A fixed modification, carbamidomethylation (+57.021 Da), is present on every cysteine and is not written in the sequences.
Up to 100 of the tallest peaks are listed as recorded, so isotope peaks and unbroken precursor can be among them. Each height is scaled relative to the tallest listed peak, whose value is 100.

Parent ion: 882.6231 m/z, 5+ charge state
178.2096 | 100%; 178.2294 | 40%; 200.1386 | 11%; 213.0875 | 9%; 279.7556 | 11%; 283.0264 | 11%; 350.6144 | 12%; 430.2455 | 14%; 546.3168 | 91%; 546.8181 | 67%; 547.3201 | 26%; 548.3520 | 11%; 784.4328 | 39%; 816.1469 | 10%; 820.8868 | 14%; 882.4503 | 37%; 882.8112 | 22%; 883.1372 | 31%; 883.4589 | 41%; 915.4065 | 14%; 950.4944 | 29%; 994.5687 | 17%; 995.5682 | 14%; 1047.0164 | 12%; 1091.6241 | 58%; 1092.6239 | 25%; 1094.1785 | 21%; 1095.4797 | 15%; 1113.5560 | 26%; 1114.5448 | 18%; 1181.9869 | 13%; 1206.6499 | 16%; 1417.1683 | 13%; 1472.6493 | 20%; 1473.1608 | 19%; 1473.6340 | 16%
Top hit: QVLVHWGFYPDSYDTWVHSNDVDAEIEDPPIPEKPWK (confidence 60%)
Precursor neutral mass: 4408.079 Da
Fragment annotation: 200.1386 a2, 213.0875 int. PD, 430.2455 y3, 546.3168 y9 2+, 546.8181 y9 2+ M+1, 547.3201 y9 2+ M+2, 784.4328 y6, 950.4944 b8-NH3, 994.5687 y8, 995.5682 y8 M+1, 1091.6241 y9, 1092.6239 y9 M+1, 1113.5560 b9-NH3, 1206.6499 y10, 1472.6493 b25-NH3 2+, 1473.1608 b25-NH3 2+ M+1

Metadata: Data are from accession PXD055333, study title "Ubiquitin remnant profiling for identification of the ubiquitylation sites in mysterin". The biological source of the sample is Homo sapiens. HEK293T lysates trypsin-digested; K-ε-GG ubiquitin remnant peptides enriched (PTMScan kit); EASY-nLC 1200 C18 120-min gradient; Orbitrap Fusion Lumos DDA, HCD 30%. The sample was digested using trypsin. Tandem mass spectra were obtained on Orbitrap Fusion Lumos by means of HCD fragmentation.